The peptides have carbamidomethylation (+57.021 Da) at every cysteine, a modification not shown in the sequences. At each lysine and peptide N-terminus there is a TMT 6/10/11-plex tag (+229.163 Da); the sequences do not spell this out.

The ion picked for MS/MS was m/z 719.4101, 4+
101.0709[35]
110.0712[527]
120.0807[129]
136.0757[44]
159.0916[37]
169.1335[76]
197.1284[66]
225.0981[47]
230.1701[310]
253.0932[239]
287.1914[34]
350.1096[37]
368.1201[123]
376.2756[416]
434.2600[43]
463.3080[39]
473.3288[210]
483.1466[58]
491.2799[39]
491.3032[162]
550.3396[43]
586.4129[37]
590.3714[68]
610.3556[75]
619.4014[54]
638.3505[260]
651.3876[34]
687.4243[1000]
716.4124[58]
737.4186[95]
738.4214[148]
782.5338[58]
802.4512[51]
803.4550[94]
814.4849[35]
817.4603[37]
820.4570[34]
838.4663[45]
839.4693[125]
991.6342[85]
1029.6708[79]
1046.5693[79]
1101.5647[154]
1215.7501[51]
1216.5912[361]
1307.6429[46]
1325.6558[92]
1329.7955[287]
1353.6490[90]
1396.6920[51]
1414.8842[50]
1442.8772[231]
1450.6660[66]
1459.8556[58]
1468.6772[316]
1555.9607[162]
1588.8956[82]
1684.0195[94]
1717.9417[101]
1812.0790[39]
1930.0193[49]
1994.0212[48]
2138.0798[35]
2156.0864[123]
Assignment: FVASKPLEEEEM[+15.9949]EVPVLPK
How sure: very high, 99%
Next best: -
Modifications: oxidation on M12
Elemental formula: C123[13C]12H219N24[15N]3O38S
Precursor mass error: +1.5 ppm
Explained intensity: 20%
Bond coverage: 9 of 18
Taxon: Homo sapiens
Measured neutral mass: 2873.611 Da
Order not fixed by the main ion series: F1-K5, P6-E9, M12-E13, P15-V16
Interpreted peaks: 120.0807 imm. F, 230.1701 intact tag, 376.2756 y1, 473.3288 y2, 586.4129 y3, 782.5338 y5, 991.6342 b5, 1459.8556 b9, 1588.8956 b10, 1717.9417 b11, 1930.0193 b13-64, 1994.0212 b13

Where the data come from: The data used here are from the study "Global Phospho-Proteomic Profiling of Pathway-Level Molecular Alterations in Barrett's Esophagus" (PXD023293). organism=Homo sapiens. Experimental condition: material: esophageal biopsy; multiplexed: Barrett's esophagus, paired adjacent normal and non-Barrett's control biopsies. Digest: trypsin. The peptides were measured on Q Exactive HF-X. Note that fragments of known charge are reported as if singly charged.